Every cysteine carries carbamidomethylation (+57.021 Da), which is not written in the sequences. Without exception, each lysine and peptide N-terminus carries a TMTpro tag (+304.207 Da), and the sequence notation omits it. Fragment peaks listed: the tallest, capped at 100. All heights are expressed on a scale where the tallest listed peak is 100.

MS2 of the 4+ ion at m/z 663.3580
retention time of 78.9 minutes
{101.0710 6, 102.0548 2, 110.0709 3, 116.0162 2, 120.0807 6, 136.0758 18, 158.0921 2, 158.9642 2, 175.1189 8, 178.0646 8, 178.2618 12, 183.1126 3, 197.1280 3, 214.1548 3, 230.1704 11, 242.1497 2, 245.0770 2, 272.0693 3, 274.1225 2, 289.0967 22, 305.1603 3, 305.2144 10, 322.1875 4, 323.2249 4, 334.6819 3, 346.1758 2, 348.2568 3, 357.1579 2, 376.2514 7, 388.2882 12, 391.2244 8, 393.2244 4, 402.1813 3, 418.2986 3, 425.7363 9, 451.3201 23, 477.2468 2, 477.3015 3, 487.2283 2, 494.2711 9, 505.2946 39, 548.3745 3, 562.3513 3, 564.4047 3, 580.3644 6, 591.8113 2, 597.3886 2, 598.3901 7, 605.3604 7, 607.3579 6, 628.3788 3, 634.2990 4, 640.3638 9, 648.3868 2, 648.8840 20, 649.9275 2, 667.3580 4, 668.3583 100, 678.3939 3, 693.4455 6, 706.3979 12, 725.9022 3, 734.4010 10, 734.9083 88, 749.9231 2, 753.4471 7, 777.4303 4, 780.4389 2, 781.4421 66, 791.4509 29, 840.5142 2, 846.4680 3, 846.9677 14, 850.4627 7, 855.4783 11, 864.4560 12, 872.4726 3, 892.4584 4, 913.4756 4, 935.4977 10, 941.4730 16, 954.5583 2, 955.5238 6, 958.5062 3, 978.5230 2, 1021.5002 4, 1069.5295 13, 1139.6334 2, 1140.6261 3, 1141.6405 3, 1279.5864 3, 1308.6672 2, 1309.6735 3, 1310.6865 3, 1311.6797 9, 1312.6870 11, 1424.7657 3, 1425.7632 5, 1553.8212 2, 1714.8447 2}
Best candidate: AEYLCQIGDKEGALTAFR
Conf.: 99%
Modified residues: only the fixed ones
Molecular formula: C105[13C]14H190N26[15N]4O35S
Precursor mass error: -2.0 ppm
Backbone bonds with an ion: 17 of 17
Species: Mus musculus
Interpreted peaks: y(1) = 175.1189 | y(2) = 322.1875 | y(3) = 393.2244 | y(4) = 494.2711 | y(5) = 607.3579 | y(6) = 678.3939 | y(8) = 864.4560 | y(9)++ = 648.8840 | y(10)++ = 706.3979 | y(11)++ = 734.9083 | y(12)++ = 791.4509 | y(13)++ = 855.4783 | y(14)++ = 935.4977 | b(1) = 376.2514 | b(2) = 505.2946 | b(3) = 668.3583 | b(4) = 781.4421 | b(5) = 941.4730 | b(6) = 1069.5295 | b(11)++ = 958.5062 | y(1)-NH3 = 158.0921 | y(2)-NH3 = 305.1603 | y(4)-NH3 = 477.2468 | y(11)-H2O++ = 725.9022 | y(13)-H2O++ = 846.4680 | y(13)-NH3++ = 846.9677 | a(1) = 348.2568 | a(2) = 477.3015 | a(3) = 640.3638 | a(4) = 753.4471 | a(5) = 913.4756 | int(QI-CO) = 214.1548 | int(QI) = 242.1497 | int(LC) = 274.1225 | int(CQ) = 289.0967 | int(LCQ) = 402.1813 | int(KE) = 562.3513 | int(GDK) = 605.3604 | int(GDKE) = 734.4010 | imm Q = 101.0710 | imm E = 102.0548 | imm F = 120.0807 | imm Y = 136.0758 | whole tag = 305.2144

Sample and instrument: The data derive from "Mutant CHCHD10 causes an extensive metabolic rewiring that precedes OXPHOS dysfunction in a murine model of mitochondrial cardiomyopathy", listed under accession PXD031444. Origin (species): Mus musculus. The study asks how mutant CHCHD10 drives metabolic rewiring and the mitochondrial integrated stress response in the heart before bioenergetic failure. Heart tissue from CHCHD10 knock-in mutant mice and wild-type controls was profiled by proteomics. Digestion of the proteins employed trypsin. The instrument was Orbitrap Fusion Lumos, and the fragmentation method was HCD.